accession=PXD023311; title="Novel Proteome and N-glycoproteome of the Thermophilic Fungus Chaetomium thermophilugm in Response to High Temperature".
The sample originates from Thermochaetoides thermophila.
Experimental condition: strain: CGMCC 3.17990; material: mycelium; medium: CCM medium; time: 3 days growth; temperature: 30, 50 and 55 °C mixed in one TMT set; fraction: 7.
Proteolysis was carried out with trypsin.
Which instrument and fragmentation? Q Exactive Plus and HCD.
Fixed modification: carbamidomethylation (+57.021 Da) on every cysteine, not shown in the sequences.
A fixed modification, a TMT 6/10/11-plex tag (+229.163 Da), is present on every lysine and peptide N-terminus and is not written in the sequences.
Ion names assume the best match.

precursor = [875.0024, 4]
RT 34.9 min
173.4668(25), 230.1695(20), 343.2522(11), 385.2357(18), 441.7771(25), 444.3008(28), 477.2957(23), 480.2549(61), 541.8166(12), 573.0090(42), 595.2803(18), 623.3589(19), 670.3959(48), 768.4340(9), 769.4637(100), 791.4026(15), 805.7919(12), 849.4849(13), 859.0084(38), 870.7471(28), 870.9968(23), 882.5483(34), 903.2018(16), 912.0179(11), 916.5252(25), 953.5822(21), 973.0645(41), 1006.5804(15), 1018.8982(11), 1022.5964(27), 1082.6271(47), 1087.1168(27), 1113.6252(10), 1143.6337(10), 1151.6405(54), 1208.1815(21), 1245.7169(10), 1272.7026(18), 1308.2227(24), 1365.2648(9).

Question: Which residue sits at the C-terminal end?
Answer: Arginine, i.e. R.

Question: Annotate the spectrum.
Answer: 480.2549 [y4]; 595.2803 [y5 +N[Deamidated]]; 791.4026 [y7 +PV]; 1245.7169 [y9 +PK]; 623.3589 [y9(2+)]; 859.0084 [y11(2+) +NK]; 573.0090 [y11(3+)]; 916.5252 [y12(2+) +D]; 973.0645 [y13(2+) +L]; 1022.5964 [y14(2+) +V]; 1087.1168 [y15(2+) +E]; 1151.6405 [y16(2+) +E]; 1208.1815 [y17(2+) +I]; 805.7919 [y17(3+)]; 1272.7026 [y18(2+) +E]; 1308.2227 [y19(2+) +A]; 343.2522 [b1 +L]; 444.3008 [b2 +T]; 670.3959 [b4 +PE]; 769.4637 [b5 +V]; 882.5483 [b6 +L]; 953.5822 [b7 +A]; 1082.6271 [b8 +E]; 1006.5804 [b21(3+)]; 870.7471 [precursor-NH3(4+)]; 230.1695 [cleaved tag]; 870.9968 [precursor-NH3(4+) isotope]

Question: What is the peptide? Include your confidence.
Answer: LTPEVLAEIEEVLDNKPKPVN[Deamidated]TFGR
Reliability: 99%

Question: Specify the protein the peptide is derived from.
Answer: NADP-dependent oxidoreductase domain-containing protein (CTHT_0073980, G0SI00, Chaetomium thermophilum), residues 327 to 351.